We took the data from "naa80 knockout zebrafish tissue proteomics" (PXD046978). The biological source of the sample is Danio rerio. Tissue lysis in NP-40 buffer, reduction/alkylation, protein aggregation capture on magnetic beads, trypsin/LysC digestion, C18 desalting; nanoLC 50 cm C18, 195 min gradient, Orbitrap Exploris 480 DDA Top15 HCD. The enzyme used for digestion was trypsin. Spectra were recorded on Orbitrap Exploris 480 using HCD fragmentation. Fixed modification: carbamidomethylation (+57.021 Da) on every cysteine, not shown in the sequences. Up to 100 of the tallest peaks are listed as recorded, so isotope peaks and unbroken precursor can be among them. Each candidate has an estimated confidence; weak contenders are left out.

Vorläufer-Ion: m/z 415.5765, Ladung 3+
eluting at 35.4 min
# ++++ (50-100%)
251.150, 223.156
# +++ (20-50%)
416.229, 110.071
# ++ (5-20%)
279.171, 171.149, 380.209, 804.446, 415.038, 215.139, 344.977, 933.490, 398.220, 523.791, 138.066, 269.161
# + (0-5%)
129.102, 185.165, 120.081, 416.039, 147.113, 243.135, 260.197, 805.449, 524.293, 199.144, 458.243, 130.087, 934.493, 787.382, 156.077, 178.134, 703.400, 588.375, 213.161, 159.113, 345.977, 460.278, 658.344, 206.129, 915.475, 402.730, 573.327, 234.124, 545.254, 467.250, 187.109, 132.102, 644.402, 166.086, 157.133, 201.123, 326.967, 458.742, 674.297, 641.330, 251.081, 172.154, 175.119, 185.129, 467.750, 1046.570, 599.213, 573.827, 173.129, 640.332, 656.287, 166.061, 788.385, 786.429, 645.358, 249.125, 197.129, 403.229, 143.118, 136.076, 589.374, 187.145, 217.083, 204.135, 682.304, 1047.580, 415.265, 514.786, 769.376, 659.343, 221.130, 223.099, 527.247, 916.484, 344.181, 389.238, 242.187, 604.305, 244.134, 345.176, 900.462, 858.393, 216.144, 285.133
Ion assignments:
* 147.113 = y1 +K
* 260.197 = y2 +L
* 389.238 = y3 +E
* 460.278 = y4 +A
* 588.375 = y5 +K
* 703.400 = y6 +D
* 804.446 = y7 +T
* 402.730 = y7^2
* 933.490 = y8 +E
* 467.250 = y8^2
* 1046.570 = y9 +L
* 523.791 = y9^2
* 573.327 = y10^2 +V
* 199.144 = b2 +VV
* 129.102 = y1-H2O
* 130.087 = y1-NH3
* 242.187 = y2-H2O
* 915.475 = y8-H2O
* 458.243 = y8-H2O^2
* 514.786 = y9-H2O^2
* 171.149 = a2
* 172.154 = a2 isotope
* 403.229 = y7^2 isotope
* 458.742 = y8-H2O^2 isotope
* 467.750 = y8^2 isotope
* 524.293 = y9^2 isotope
* 573.827 = y10^2 isotope
* 589.374 = y5 isotope
* 805.449 = y7 isotope
* 916.484 = y8-H2O isotope
* 934.493 = y8 isotope
* 1047.580 = y9 isotope
Best candidate: VVLETDKAELK [very high]
Modified residues: none
Error: +4.3 ppm
Bonds covered: 10 of 10
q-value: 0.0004
Protein match: Mitochondrial enolase superfamily member 1 (enosf1, F1Q510)
Residues: 39-49
Organism: Danio rerio
Observed mass: 1243.708 Da
Peptide ends: one end was not made by the enzyme